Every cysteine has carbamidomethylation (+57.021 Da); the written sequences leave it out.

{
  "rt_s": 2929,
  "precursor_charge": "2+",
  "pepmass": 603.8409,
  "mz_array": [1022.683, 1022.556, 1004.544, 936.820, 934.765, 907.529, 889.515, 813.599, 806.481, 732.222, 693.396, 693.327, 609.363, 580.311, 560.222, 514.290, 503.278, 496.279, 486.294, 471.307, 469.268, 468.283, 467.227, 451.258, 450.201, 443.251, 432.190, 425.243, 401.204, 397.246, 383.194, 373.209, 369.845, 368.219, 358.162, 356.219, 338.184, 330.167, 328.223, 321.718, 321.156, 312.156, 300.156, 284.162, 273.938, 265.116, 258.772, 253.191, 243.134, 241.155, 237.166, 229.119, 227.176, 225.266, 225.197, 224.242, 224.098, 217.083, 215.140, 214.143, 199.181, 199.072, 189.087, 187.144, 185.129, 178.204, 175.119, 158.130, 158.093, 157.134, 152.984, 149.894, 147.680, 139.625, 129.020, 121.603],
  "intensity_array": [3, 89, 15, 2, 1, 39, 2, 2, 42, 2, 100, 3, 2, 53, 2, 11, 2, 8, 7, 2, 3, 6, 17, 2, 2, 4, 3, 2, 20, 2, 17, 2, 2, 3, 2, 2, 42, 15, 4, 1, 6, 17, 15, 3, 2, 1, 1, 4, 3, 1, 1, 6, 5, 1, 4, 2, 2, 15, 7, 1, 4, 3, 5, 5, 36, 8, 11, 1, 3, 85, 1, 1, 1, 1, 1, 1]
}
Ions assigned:
y1	175.119
y2	338.184
y3	467.227
y4	580.311
y5	693.396
y6	806.481
y7	907.529
y8	1022.556
b2	185.129
b3	300.156
b4	401.204
b5	514.290
y1-NH3	158.093
y2-NH3	321.156
y3-NH3	450.201
y7-H2O	889.515
y8-H2O	1004.544
b4-H2O	383.194
b5-H2O	496.279
b6-H2O	609.363
a2	157.134
a4	373.209
a5	486.294
internal TL-CO	187.144
internal DT-CO	189.087
internal DT-H2O	199.072
internal LI-CO	199.181
internal TL	215.140
internal DT	217.083
internal LI	227.176
internal LD	229.119
internal IE	243.134
internal LDT-H2O	312.156
internal TLI	328.223
internal LDT	330.167
internal IIE	356.219
internal LDTL	443.251
Peptide candidates:
  ALDTLIIEYR - high
Molecular formula: C55H91N13O17
Calculated monoisotopic mass: 1205.6656 Da
Bonds covered: 8 of 9
Protein's organism: Homo sapiens
Peptide ends: one end was not made by the enzyme

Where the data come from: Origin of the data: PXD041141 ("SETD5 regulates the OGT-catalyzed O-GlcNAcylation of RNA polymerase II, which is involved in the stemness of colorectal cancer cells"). Source species: Homo sapiens. The study asks how SETD5 drives stemness of colorectal cancer cells and whether it mediates OGT-catalyzed O-GlcNAcylation of RNA polymerase II. For mass spectrometry, Flag-tagged SETD5 was expressed in HEK293T cells together with OGT under OGA inhibitor (Thiamet-G) treatment, immunoprecipitated, and gel-digested to map its O-GlcNAcylation sites. Recorded for this sample: material: cells; genotype: overexpression of Flag-tagged SETD5 and OGT; treatment: Thiamet-G (OGA inhibitor); extract: anti-FLAG immunoprecipitation, SETD5 gel band in-gel tryptic digest. The sample was digested using trypsin. Acquired on Orbitrap Fusion Lumos with HCD.